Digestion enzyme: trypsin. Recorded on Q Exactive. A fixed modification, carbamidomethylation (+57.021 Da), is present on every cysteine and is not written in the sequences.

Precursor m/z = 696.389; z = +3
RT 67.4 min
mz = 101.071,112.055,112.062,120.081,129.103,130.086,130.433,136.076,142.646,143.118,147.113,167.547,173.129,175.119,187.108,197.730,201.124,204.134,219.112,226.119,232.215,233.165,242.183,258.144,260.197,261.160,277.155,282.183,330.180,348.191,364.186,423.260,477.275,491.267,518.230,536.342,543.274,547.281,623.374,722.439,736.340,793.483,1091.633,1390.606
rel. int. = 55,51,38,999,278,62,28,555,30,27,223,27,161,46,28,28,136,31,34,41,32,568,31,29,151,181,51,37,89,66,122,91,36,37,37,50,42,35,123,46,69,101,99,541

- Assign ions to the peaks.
  147.113 y1 +K
260.197 y2 +I
423.260 y3 +Y
536.342 y4 +L
623.374 y5 +S
722.439 y6 +V
793.483 y7 +A
1091.633 y10 +VAQ
261.160 b2 +IF
348.191 b3 +S
129.103 y1-H2O
130.086 y1-NH3
330.180 b3-H2O
233.165 a2
173.129 SL-CO internal
187.108 VS internal
201.124 SL internal
258.144 KE internal
277.155 LY internal
364.186 SLY internal
101.071 immonium Q
120.081 immonium F
136.076 immonium Y

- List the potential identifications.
  IFSLYDKEVAQAVSLYIK (99%)

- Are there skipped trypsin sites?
  1 missed: after K7.